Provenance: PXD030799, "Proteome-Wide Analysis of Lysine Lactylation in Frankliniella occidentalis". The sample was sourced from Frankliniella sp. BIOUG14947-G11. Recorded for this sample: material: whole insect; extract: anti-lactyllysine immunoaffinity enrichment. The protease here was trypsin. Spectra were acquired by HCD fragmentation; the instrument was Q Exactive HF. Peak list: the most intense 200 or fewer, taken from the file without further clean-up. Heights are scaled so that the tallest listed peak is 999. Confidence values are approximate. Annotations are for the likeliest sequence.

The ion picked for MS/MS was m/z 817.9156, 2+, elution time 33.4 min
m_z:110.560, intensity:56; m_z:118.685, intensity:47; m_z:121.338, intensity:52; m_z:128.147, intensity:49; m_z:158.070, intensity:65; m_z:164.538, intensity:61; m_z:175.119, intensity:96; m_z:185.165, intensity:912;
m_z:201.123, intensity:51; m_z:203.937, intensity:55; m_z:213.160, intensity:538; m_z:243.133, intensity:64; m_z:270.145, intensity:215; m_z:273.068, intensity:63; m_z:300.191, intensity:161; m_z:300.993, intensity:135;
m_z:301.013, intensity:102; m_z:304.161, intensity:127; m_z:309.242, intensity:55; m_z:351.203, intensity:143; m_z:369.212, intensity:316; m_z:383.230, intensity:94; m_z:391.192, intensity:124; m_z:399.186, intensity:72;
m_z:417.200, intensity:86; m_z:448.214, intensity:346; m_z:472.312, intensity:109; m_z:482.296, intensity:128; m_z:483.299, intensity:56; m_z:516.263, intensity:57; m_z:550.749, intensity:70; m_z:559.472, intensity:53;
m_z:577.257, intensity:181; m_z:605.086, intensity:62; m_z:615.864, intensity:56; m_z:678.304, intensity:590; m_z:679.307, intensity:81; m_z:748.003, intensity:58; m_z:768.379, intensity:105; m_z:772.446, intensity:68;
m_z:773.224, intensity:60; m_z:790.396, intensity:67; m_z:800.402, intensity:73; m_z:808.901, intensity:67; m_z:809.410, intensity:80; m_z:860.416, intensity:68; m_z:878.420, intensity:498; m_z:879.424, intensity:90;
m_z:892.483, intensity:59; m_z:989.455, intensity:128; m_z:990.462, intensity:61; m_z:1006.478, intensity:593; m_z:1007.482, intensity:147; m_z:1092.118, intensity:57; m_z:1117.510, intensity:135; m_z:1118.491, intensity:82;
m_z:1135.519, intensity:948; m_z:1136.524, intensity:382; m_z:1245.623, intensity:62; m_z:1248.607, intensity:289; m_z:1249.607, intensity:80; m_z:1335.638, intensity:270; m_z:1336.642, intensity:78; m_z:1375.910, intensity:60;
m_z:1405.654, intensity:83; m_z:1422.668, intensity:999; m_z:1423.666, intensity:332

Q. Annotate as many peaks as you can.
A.
mz,ion
175.12,y1
185.17,a2
201.12,int(IS)
213.16,b2
243.13,int(IE)
300.19,b3
304.16,y2
369.21,b4-18
391.19,y3
417.20,int(SSIE)
448.21,y4
482.30,b5-18
483.30,b5-18+i
577.26,y5
678.30,y6
679.31,y6+i
768.38,y13^2
808.90,precursor-18^2
809.41,precursor-18^2+i
860.42,y7-18
878.42,y7
879.42,y7+i
989.46,y8-17
990.46,y8-17+i
1006.48,y8
1007.48,y8+i
1117.51,y9-18
1118.49,y9-17
1135.52,y9
1136.52,y9+i
1248.61,y10
1249.61,y10+i
1335.64,y11
1336.64,y11+i
1405.65,y12-17
1422.67,y12
1423.67,y12+i

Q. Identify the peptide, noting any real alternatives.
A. VISSIEQK(lac)TEGSER, probability 90%

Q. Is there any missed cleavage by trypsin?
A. No site was missed.

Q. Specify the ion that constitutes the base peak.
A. The ion observed at m/z 1422.668 is y12. It represents the last 12 residues (SSIEQKTEGSER), charge 1+.